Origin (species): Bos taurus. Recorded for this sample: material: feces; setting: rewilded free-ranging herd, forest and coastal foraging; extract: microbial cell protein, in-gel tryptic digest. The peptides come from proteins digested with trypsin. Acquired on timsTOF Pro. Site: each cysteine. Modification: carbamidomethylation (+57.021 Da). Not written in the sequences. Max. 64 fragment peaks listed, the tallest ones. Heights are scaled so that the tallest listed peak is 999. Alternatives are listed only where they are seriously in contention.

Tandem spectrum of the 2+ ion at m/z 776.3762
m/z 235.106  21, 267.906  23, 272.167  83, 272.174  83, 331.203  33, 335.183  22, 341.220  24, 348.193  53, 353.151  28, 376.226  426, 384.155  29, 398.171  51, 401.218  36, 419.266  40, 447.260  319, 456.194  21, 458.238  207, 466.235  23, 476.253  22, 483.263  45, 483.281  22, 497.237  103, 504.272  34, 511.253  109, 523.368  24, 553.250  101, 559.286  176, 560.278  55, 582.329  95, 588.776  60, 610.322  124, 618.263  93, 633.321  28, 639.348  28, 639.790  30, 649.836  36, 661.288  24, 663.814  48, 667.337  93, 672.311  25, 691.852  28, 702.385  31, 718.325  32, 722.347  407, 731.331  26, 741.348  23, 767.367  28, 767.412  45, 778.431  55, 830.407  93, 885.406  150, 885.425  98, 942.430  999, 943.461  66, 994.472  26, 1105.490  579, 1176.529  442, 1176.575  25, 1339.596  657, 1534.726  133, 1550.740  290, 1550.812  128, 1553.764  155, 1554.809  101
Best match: VLYAYGYYTGEPR - 99%
Modifications: none | Elemental formula: C74H102N16O21 | Share of listed intensity explained: 73% | Taxon: Bos taurus | Neutral mass: 1550.738 Da | Order not shown by the fragments: V1-L2, P12-R13
Peak assignments: 235.106 int. YA | 272.174 y2 | 348.193 int. LYA | 376.226 b3 | 384.155 int. YGY | 398.171 int. YAY | 401.218 y3 | 419.266 a4 | 447.260 b4 | 458.238 y4 | 511.253 int. LYAY | 553.250 y9++ | 559.286 y5 | 582.329 a5 | 588.776 y10++ | 610.322 b5 | 639.348 a6 | 661.288 y11-H2O++ | 667.337 b6 | 718.325 y12-NH3++ | 722.347 y6 | 767.367 p-H2O++ | 830.407 b7 | 885.406 y7 | 942.430 y8 | 1105.490 y9 | 1176.529 y10 | 1339.596 y11